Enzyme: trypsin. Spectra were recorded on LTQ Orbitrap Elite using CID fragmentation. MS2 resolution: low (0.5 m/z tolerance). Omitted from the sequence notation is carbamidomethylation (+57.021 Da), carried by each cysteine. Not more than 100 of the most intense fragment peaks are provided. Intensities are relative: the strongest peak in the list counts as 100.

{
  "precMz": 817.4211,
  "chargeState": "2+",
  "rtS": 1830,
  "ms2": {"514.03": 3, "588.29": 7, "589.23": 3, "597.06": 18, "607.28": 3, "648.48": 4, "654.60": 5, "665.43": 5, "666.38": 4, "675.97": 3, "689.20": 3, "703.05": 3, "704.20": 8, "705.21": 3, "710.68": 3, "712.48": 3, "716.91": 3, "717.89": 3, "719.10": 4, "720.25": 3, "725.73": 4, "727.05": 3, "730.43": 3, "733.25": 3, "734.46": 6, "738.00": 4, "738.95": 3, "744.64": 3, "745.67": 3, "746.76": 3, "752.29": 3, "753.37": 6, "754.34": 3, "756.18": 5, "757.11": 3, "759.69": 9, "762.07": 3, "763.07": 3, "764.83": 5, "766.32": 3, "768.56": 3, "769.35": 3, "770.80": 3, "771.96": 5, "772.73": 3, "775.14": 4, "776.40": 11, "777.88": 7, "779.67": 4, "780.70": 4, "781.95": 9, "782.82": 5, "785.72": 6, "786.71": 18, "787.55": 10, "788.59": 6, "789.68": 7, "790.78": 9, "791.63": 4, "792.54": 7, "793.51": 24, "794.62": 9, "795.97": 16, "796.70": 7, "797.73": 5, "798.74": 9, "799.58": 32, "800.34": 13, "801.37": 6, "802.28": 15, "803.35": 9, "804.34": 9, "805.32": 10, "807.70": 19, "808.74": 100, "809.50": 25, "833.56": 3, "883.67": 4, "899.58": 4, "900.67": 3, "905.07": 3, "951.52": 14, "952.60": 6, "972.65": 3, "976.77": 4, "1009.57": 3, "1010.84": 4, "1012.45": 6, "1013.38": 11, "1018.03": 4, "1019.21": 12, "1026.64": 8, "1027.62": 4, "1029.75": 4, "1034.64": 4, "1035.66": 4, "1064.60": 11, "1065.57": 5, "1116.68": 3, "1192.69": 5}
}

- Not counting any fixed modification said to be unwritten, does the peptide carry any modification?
  No modification to report.

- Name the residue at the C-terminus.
  R = arginine.

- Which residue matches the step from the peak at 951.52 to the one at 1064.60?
  Delta = 113.08; match: leucine or isoleucine (L/I) (residue mass 113.08).

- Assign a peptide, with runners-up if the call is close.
  QVVDKLFSEHFER
How sure: 0.99
Next best: none

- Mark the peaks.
  p-18(2+) 808.74
y(9)(2+) 597.06
y(7) 951.52
y(8) 1064.60
y(4) 588.29
y(7) isotope 952.60
y(9) 1192.69
y(8) isotope 1065.57
b(6)-18 665.43
b(8)-18 899.58
y(4) isotope 589.23